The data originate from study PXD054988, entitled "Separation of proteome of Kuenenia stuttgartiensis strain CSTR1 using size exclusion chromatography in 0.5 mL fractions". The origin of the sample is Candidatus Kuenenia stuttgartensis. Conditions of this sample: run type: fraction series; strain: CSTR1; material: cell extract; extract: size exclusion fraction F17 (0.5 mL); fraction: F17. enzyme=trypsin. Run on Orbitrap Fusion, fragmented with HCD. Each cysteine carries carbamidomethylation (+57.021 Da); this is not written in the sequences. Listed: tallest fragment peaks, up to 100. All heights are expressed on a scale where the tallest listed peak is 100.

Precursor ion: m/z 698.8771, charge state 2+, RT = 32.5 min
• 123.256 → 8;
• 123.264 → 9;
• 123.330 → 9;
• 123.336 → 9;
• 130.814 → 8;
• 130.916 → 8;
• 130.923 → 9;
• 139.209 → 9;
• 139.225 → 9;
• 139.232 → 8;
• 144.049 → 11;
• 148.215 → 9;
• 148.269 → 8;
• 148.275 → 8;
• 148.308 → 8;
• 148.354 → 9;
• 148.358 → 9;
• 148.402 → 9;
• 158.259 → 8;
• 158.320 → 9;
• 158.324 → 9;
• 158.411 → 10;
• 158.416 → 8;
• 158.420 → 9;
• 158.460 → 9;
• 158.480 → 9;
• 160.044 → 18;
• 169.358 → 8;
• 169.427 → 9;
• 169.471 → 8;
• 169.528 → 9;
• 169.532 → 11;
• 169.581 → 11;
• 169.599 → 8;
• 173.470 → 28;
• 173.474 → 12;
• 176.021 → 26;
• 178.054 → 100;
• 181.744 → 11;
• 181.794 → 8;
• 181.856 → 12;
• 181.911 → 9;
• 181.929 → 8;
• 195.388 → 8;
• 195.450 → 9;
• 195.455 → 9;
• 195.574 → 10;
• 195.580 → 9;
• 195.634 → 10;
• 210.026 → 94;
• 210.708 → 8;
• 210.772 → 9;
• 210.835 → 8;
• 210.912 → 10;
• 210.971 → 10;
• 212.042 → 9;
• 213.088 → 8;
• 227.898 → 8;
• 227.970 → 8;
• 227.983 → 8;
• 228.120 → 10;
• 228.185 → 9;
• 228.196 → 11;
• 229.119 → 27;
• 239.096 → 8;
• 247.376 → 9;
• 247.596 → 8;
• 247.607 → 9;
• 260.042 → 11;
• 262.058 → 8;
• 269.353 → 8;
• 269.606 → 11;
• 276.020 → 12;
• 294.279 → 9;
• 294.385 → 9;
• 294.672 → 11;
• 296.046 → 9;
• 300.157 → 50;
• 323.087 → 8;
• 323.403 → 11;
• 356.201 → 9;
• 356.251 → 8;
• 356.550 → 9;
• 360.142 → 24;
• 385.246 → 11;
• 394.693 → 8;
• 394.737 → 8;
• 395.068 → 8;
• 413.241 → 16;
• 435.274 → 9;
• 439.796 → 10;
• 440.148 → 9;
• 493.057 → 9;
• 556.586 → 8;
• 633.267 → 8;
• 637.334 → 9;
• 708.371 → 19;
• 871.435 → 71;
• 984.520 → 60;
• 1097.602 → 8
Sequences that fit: {"IDAIIYASDFLR": "99%"}
PTMs: none; Elemental formula: C65H101N15O19; Calculated mass: 1395.7398 Da; Precursor error: -0.1 ppm; Share of listed intensity explained: 21%; Backbone bonds with an ion: 7 of 11; From protein: 3-oxoacyl-(Acyl-carrier-protein) synthase, KASII (KsCSTR_20960, A0A6G7GPN6); Neutral mass: 1395.740 Da; Stretches of unproven order: I1-D2, S8-D9, F10-R12
Labelled peaks:
- 229.119: b_2
- 300.157: b_3
- 385.246: a_4
- 413.241: b_4
- 435.274: y_3
- 637.334: y_5
- 708.371: y_6
- 871.435: y_7
- 984.520: y_8
- 1097.602: y_9